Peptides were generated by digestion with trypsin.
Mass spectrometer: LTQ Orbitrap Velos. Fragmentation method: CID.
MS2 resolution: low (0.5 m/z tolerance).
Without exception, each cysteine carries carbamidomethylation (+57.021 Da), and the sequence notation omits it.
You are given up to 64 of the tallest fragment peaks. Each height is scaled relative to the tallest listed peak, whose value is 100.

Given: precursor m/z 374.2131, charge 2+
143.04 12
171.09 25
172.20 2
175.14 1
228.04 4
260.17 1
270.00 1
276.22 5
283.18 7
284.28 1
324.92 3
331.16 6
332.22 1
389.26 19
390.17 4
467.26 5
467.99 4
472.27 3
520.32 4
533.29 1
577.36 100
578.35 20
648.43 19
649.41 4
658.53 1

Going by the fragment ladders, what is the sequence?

For the precursor at m/z 374.2131 in charge state 2+, the neutral mass is 746.412 Da.

y ladder from the C-terminus, baseline water + proton = 19.018:
y1 175.14: +156.12 = R
y2 276.22: +101.08 = T
y3 389.26: +113.04 = L/I
y4 520.32: +131.06 = M
y5 577.36: +57.04 = G
y6 648.43: +71.07 = A
How far from the last y ion to MH+? 98.99 = V

From the N-terminus, the b series, with one proton (1.007) as its origin:
b2 171.09: +170.08 = a gap, perhaps A + V, or G + L/I
b3 228.04: +56.95 = G
b5 472.27: +244.23 = a gap, perhaps D + E, or F + P, or L/I + M, or M(+15.99) + P
Step from the last b ion to MH+ less water: 257.14 = a gap, perhaps A + W, or C(+57.02) + P, or E + K/Q, or R + T

Answer: the peptide is VAGMLTR, with calculated mass 746.411 Da. The ladders do not distinguish L from I.

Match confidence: 0.99
Fragment annotation:
m/z 175.14: y1
m/z 276.22: y2
m/z 389.26: y3
m/z 520.32: y4
m/z 577.36: y5
m/z 648.43: y6
m/z 324.92: y6++
m/z 171.09: b2
m/z 228.04: b3
m/z 472.27: b5
m/z 143.04: a2
m/z 331.16: a4
m/z 390.17: y3 isotope
m/z 578.35: y5 isotope
m/z 649.41: y6 isotope